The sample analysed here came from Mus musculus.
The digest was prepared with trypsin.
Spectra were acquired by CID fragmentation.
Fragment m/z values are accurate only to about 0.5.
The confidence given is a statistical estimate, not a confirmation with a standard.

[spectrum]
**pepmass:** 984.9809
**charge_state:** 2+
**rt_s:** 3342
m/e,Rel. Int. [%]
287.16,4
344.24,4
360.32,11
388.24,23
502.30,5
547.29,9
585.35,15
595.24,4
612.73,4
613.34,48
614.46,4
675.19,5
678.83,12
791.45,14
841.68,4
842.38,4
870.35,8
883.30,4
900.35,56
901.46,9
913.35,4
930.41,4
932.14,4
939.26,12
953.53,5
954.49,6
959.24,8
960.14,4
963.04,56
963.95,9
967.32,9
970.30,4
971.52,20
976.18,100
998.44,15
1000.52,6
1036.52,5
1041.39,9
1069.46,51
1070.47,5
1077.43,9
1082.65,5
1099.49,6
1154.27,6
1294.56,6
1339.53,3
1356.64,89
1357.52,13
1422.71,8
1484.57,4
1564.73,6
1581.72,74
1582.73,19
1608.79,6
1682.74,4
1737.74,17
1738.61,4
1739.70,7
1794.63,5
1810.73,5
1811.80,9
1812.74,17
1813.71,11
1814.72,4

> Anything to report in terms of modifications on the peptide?
Yes. Modification entry: a TMT 6/10/11-plex tag on the N-terminus and carbamidomethylation on C6.

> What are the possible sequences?
(tmt)-GTPQPC(cam)QAPQQWEGR (99%)

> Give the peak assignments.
{"b1": 287.16, "y3-NH3": 344.24, "a2": 360.32, "b2": 388.24, "y4": 547.29, "a4": 585.35, "b4-H2O": 595.24, "b4": 613.34, "b4 13C": 614.46, "y5": 675.19, "y11²⁺": 678.83, "y13²⁺": 791.45, "b6": 870.35, "y7-NH3": 883.30, "y7": 900.35, "y7 13C": 901.46, "y8-H2O": 953.53, "y8-NH3": 954.49, "y8": 971.52, "parent-H2O²⁺": 976.18, "b7": 998.44, "b8": 1069.46, "b8 13C": 1070.47, "y9": 1099.49, "b10": 1294.56, "y11-NH3": 1339.53, "y11": 1356.64, "y11 13C": 1357.52, "b11": 1422.71, "y12": 1484.57, "y13-NH3": 1564.73, "y13": 1581.72, "y13 13C": 1582.73, "b12": 1608.79, "y14": 1682.74, "b13": 1737.74, "b13 13C": 1738.61}

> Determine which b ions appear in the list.
b1, b2, b4, b6, b7, b8, b10, b11, b12 and b13.

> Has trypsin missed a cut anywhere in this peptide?
None were missed.